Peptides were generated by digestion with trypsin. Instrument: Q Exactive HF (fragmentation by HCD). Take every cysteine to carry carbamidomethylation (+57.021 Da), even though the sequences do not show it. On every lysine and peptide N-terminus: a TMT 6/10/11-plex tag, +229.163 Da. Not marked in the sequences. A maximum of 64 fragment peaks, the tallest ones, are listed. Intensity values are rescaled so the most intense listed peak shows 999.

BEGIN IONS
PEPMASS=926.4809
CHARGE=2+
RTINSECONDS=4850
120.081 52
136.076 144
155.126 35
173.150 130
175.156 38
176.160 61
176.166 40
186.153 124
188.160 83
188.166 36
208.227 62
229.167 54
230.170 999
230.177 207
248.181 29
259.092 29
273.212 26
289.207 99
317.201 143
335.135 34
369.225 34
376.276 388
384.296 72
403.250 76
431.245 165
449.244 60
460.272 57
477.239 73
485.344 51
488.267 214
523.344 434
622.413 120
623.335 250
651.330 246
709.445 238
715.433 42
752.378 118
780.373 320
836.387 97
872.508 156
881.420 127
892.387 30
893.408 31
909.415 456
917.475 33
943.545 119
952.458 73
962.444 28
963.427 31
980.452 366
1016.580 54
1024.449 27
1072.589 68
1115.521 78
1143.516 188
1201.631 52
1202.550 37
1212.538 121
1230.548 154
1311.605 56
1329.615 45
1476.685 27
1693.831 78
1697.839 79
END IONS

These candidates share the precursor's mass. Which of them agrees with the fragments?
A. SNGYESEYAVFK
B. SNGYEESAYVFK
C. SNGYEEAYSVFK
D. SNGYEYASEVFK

C

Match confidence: 0.99
Peak assignments: [(230.170, "intact tag"), (909.415, "b6"), (523.344, "y2"), (376.276, "y1"), (980.452, "b7"), (780.373, "b5"), (623.335, "a4"), (651.330, "b4"), (709.445, "y4"), (488.267, "b3"), (1143.516, "b8"), (431.245, "b2"), (872.508, "y5"), (1230.548, "b9"), (136.076, "Y immonium"), (317.201, "b1"), (881.420, "a6"), (1212.538, "b9-18"), (622.413, "y3"), (943.545, "y6"), (752.378, "a5"), (289.207, "a1"), (1115.521, "a8"), (403.250, "a2"), (952.458, "a7"), (1072.589, "y7"), (460.272, "a3"), (1311.605, "b10-18"), (1201.631, "y8"), (120.081, "F immonium"), (1329.615, "b10"), (1202.550, "a9"), (335.135, "int(NGY)"), (917.475, "prec-18^2+"), (963.427, "b7-17"), (892.387, "b6-17"), (259.092, "int(EE)"), (962.444, "b7-18"), (1476.685, "b11")]